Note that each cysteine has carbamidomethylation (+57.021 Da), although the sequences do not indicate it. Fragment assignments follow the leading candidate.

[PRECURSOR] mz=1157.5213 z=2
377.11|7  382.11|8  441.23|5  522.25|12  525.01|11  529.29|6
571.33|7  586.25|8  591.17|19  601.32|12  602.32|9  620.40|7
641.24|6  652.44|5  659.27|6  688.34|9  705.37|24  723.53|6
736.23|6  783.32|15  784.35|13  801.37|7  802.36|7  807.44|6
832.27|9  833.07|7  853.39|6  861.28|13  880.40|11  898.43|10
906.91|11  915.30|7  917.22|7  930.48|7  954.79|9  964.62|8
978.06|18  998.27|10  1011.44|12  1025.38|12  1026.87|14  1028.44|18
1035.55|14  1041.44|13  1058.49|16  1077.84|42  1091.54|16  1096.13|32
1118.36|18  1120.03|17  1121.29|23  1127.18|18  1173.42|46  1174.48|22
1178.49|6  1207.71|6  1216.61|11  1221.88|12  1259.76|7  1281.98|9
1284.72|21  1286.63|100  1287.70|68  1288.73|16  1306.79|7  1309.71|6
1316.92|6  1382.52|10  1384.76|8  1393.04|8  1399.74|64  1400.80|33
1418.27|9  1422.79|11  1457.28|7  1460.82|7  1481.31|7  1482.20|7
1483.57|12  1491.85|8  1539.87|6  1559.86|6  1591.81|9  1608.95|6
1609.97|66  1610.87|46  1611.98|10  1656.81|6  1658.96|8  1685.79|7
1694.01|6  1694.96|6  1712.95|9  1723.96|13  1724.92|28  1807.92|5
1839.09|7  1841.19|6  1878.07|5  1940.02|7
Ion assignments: no assignments
Sequence: not identified

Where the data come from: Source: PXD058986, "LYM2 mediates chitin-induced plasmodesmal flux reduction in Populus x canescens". Source organism: Populus tremula x Populus alba. The study asks whether poplar LYM2 paralogs and PcLYM2-2 splice variants are made as proteins and bind chitin. Leaf protein extracts of soil-grown grey poplar were enriched on chitin magnetic beads, and the pull-downs were separated by SDS-PAGE, digested in-gel and analysed by LC-MS/MS; there is no control group. Experimental condition: strain: INRA 717-1B4; material: leaf; extract: chitin bead affinity pull-down, SDS-PAGE gel slice in-gel tryptic digest. Protein cleavage by trypsin. The peptides were measured on LTQ Orbitrap Velos. Expect fragment mass errors of up to 0.5 m/z.